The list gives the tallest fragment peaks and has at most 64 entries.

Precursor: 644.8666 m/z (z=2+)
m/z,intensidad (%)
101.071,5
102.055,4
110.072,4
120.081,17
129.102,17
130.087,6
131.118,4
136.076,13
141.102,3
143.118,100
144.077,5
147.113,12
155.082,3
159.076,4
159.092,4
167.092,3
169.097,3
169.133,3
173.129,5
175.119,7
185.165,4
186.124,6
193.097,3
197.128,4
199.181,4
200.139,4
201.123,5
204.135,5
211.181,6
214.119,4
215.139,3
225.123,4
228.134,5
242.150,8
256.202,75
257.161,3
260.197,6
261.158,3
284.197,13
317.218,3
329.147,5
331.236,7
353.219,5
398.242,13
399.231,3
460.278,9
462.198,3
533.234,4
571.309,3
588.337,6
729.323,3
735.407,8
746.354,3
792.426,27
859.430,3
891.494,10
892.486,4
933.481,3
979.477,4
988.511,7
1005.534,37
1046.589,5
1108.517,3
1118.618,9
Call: [Carbamidomethyl]-LLNVGFQEALK (prob. 0.80); or something else (prob. 0.20)
Precursor neutral mass: 1287.719 Da
Peak identities:
a(1)	143.118
a(2)	256.202
y(9)	1005.534
y(7)	792.426
imm. F	120.081
y(1)-18	129.102
b(2)	284.197
b(3)	398.242
y(1)	147.113
y(8)	891.494
y(10)	1118.618
y(4)	460.278
y(6)	735.407
y(3)	331.236
y(9)-17	988.511
y(1)-17	130.087
int NV-28	186.124
y(2)	260.197
y(5)	588.337
imm. Q	101.071
int QEA	329.147
int LN	228.134
int NV	214.119
int LN-28	200.139
imm. E	102.055
y(5)-17	571.309
int GFQE	462.198

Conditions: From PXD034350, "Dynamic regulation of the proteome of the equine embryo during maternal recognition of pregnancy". Sample species: Equus caballus. Proteolysis was carried out with trypsin. Tandem mass spectra were obtained on Q Exactive HF by means of HCD fragmentation.